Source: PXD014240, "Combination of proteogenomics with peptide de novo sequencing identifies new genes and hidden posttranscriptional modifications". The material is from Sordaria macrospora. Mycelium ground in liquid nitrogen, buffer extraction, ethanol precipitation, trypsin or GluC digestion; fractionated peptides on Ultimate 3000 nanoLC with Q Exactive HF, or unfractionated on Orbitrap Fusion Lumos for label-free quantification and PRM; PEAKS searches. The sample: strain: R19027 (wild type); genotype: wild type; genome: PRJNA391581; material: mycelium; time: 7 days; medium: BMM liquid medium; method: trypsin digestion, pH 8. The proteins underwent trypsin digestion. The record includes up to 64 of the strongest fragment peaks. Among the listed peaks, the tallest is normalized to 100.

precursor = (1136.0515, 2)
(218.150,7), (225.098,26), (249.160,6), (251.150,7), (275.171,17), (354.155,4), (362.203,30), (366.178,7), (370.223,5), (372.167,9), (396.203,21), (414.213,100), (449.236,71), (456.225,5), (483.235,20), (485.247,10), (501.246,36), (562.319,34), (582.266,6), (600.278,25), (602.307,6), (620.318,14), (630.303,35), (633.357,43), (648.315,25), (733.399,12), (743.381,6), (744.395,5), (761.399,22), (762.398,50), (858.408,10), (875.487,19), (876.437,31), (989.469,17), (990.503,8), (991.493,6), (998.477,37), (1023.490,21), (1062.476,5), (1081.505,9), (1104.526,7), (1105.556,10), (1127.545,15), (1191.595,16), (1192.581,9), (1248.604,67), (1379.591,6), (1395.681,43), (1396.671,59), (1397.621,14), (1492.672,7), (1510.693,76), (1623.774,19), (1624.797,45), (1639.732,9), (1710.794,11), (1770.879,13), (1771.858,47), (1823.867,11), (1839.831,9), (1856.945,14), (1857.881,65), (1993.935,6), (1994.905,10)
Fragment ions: 218.15 is y(2)+ +AK, 275.17 is y(3)+ +G, 362.20 is y(4)+ +S, 449.24 is y(5)+ +S, 562.32 is y(6)+ +L, 633.36 is y(7)+ +A, 762.40 is y(8)+ +E, 875.49 is y(9)+ +I, 990.50 is y(10)+ +D, 1191.60 is y(12)+ +SN, 1248.60 is y(13)+ +G, 1395.68 is y(14)+ +F, 1510.69 is y(15)+ +D, 1623.77 is y(16)+ +L, 1857.88 is y(18)+ +SF, 414.21 is b(3)+ +YLH, 501.25 is b(4)+ +S, 648.32 is b(5)+ +F, 761.40 is b(6)+ +L, 876.44 is b(7)+ +D, 1023.49 is b(8)+ +F, 744.40 is y(8)-H2O+, 989.47 is y(19)-NH3++, 396.20 is b(3)-H2O+, 483.24 is b(4)-H2O+, 630.30 is b(5)-H2O+, 743.38 is b(6)-H2O+, 858.41 is b(7)-H2O+, 1379.59 is b(12)-NH3+, 1492.67 is b(13)-NH3+, 249.16 is a(2)+, 620.32 is a(5)+, 733.40 is a(6)+, 1127.55 is precursor-NH3++, 225.10 is internal HS, 251.15 is internal LH, 354.16 is internal HSF-H2O, 372.17 is internal HSF, 485.25 is internal LHSF
Peptide call: YLHSFLDFGSNDIEALSSGAK
Probability correct: 99%
Also possible: -
Monoisotopic mass: 2270.0855 Da | Error: +1.3 ppm | Organism: Sordaria macrospora